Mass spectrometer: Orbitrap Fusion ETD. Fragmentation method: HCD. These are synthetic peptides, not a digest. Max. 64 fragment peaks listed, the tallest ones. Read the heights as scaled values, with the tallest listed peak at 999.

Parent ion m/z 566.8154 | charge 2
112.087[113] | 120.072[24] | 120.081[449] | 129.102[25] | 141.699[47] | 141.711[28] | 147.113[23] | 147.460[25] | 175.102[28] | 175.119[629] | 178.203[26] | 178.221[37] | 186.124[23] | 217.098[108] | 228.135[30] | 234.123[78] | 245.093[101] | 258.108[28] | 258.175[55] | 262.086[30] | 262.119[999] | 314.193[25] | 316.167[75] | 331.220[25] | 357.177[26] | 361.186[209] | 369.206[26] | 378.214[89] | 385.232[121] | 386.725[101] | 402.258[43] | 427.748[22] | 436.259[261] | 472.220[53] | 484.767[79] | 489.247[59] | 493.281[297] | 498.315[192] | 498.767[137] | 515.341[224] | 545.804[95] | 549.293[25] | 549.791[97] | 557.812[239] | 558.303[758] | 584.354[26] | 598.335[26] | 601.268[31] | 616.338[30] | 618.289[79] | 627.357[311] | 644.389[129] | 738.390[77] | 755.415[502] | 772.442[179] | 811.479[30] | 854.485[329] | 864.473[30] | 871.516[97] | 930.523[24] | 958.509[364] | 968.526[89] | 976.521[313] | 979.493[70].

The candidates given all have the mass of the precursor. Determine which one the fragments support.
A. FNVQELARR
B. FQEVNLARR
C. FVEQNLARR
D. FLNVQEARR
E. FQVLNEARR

FNVQELARR, listed as A. Totals of matched b and y ions: 16 for A, 8 for B, 8 for C, 5 for D and 5 for E.

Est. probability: 0.99
Assigned peaks:
  112.09 imm R-NH3
  120.08 imm F
  175.12 y1
  228.14 int(VQ)
  234.12 a2
  245.09 b2-NH3
  258.11 int(QE)
  258.18 y4^2
  262.12 b2
  314.19 y2-NH3
  331.22 y2
  357.18 int(VQE)
  361.19 b3
  378.21 y6-NH3^2
  385.23 y3-NH3
  386.73 y6^2
  402.26 y3
  427.75 y7-NH3^2
  436.26 y7^2
  472.22 b4-NH3
  484.77 y8-NH3^2
  489.25 b4
  493.28 y8^2
  498.32 y4-NH3
  515.34 y4
  557.81 parent-H2O^2
  558.30 parent-NH3^2
  601.27 b5-NH3
  618.29 b5
  627.36 y5-NH3
  644.39 y5
  755.42 y6-NH3
  772.44 y6
  854.49 y7-NH3
  871.52 y7
  930.52 a8
  958.51 b8
  968.53 y8-NH3